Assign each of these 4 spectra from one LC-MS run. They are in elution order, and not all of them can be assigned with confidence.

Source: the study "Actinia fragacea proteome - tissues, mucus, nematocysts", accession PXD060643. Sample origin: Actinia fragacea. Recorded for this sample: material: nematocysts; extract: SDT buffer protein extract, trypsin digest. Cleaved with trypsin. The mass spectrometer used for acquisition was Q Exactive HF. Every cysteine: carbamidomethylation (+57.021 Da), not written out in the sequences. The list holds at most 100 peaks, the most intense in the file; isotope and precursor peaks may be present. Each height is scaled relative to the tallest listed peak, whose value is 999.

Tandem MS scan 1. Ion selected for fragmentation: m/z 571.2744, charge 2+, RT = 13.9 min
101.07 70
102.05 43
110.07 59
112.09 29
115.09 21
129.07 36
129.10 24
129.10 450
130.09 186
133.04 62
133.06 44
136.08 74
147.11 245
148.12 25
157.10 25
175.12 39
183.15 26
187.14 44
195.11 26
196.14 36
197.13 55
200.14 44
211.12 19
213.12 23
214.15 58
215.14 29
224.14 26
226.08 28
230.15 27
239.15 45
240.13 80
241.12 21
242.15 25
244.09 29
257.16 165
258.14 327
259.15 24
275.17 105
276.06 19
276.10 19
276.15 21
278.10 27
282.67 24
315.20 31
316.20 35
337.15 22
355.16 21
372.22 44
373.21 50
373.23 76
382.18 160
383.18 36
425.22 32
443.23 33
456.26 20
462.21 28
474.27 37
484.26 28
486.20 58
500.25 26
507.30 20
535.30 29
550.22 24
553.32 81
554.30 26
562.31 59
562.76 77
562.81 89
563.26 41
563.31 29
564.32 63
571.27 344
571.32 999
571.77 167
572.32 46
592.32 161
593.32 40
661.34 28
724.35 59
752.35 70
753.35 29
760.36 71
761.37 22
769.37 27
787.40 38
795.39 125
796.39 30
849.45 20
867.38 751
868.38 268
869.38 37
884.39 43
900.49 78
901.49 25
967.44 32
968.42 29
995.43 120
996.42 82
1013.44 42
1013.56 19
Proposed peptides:
  KECERYEK - 0.50
  none of these - 0.50
Precursor neutral mass: 1140.534 Da
Explained peaks: y1+ 147.11 | y2+ 276.15 | y5+ 724.35 | y6+ 884.39 | y7+ 1013.44 | b2+ 258.14 | b7+ 995.43 | y1-H2O+ 129.10 | y1-NH3+ 130.09 | y6-NH3+ 867.38 | y7-NH3+ 996.42 | b2-H2O+ 240.13 | b2-NH3+ 241.12 | a2+ 230.15 | prec-NH3++ 562.76 | prec++ 571.27 | immonium E 102.05 | immonium R-NH3 112.09 | immonium C(cam) 133.04 | immonium Y 136.08 | y1+ 13C 148.12 | b2+ 13C 259.15 | prec-NH3++ 13C 563.26 | prec++ 13C 571.77 | y6-NH3+ 13C 868.38 | y6-NH3+ 13C2 869.38

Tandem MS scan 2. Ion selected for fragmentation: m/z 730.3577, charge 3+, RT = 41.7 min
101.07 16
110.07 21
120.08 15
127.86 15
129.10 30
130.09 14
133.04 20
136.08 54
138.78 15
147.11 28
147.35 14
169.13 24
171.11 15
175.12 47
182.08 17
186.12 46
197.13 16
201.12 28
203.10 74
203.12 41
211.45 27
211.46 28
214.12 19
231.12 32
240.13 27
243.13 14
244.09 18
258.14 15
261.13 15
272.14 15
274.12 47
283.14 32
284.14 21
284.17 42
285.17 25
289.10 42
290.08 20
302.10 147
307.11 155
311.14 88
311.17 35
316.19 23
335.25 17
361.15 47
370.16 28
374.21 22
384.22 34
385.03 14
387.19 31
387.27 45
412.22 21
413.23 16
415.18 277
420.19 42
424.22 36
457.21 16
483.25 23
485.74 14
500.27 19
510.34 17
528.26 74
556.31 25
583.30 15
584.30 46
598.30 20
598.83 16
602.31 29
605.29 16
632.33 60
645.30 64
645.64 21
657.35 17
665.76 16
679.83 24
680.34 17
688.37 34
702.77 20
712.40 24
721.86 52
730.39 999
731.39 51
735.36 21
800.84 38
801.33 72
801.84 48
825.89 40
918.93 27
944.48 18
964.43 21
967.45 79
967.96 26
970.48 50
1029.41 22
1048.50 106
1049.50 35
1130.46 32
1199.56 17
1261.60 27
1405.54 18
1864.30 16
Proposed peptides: not identified
Precursor neutral mass: 2188.051 Da

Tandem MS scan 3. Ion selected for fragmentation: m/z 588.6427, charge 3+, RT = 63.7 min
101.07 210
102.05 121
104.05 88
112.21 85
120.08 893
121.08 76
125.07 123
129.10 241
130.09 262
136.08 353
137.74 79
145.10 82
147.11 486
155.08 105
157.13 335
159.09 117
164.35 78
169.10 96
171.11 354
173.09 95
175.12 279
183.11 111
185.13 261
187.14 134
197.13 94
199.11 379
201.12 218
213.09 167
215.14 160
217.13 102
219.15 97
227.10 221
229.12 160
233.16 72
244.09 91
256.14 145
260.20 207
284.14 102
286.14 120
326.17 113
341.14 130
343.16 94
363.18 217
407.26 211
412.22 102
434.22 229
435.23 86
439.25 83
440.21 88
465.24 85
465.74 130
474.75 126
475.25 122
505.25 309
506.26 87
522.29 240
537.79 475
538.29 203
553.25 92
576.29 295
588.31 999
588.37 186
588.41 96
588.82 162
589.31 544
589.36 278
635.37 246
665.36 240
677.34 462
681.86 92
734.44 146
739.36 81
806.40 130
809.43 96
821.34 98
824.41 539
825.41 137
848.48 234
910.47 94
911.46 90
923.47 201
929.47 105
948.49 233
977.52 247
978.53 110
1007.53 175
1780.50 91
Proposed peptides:
  ALITADQQVFTAAAGMR - 0.99
Modifications: none
Mass error: +1.5 ppm
Matched intensity: 28%
Bond coverage: 9 of 16
Precursor neutral mass: 1762.906 Da
Explained peaks: y1+ 175.12 | y3+ 363.18 | y4+ 434.22 | y5+ 505.25 | y6+ 576.29 | y7+ 677.34 | y8+ 824.41 | y9+ 923.47 | b2+ 185.13 | y8-H2O+ 806.40 | a2+ 157.13 | immonium Q 101.07 | immonium M 104.05 | immonium F 120.08 | immonium F 13C 121.08 | y5+ 13C 506.26 | y8+ 13C 825.41

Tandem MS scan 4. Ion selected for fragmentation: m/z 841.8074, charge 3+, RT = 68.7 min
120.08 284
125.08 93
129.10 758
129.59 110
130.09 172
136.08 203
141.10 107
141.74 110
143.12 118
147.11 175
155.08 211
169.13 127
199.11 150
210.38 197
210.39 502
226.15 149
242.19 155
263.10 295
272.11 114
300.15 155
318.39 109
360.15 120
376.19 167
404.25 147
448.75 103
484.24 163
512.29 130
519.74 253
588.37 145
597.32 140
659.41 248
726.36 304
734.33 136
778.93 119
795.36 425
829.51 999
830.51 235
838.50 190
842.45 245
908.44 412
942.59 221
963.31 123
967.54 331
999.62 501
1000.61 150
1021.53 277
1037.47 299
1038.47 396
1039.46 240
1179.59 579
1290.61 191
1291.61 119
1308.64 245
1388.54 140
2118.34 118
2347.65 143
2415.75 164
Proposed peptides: no reliable match
Precursor neutral mass: 2522.400 Da